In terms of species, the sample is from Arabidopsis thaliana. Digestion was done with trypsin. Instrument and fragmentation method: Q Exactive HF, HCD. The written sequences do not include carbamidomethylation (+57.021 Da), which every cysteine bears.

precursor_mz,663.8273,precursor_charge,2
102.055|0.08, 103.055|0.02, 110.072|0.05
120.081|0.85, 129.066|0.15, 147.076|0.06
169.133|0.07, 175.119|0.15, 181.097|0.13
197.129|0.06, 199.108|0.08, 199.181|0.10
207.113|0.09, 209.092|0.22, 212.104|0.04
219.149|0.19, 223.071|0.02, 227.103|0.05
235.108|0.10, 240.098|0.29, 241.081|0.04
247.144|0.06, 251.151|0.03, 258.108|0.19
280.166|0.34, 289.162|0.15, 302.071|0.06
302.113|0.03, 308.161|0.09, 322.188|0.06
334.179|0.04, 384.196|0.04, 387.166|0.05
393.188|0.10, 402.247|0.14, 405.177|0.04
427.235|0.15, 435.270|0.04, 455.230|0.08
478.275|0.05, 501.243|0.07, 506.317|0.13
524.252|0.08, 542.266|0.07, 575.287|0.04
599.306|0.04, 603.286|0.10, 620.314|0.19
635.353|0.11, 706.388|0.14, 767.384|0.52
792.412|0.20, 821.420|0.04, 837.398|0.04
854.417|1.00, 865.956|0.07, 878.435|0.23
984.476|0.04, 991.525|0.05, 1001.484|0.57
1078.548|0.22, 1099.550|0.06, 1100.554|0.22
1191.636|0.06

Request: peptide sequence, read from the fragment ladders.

Precursor at m/z 663.8273 and 2+, hence neutral mass 1325.640 Da.

y series, C-terminal end first, starting from the mass of water plus a proton (19.018):
y1 175.119: +156.101 = R
y2 289.162: +114.043 = N
y3 402.247: +113.085 = L/I
y 620.314: +218.067 = maybe A + M(+15.99), or M + S; order not shown
y 767.384: +147.070 = F
y 854.417: +87.033 = S
y 1001.484: +147.067 = F
y 1100.554: +99.070 = V
Last y ion to whole peptide (MH+): 226.09 = maybe E + P; order not shown

Result: {226.09}VFSF{218.067}LNR, incomplete where a mass is shown. Read L as L or I.

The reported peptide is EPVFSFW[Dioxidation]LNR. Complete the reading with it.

226.09 Da is EP, whose residues add up to 226.095.
218.067 Da is W[Dioxidation], whose residues add up to 218.069.
Total: 1325.640 Da calculated, 1325.640 Da from the precursor.

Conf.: fairly confident, 90%
Fragment matches: y1 +R (175.119), y2 +N (289.162), y3 +L (402.247), y4 +W[Dioxidation] (620.314), y5 +F (767.384), y5 2+ (384.196), y6 +S (854.417), y7 +F (1001.484), y7 2+ (501.243), y8 +V (1100.554), y9 2+ +P (599.306), b2 +EP (227.103), y4-NH3 (603.286), b2-H2O (209.092), b3-H2O (308.161), b4-H2O (455.230), b5-H2O (542.266), a1 (102.055), a2 (199.108), int(PV-CO) (169.133), int(PV) (197.129), int(FS-CO) (207.113), int(VF-CO) (219.149), int(FS) (235.108), int(VF) (247.144), int(VFS) (334.179), immonium F (120.081)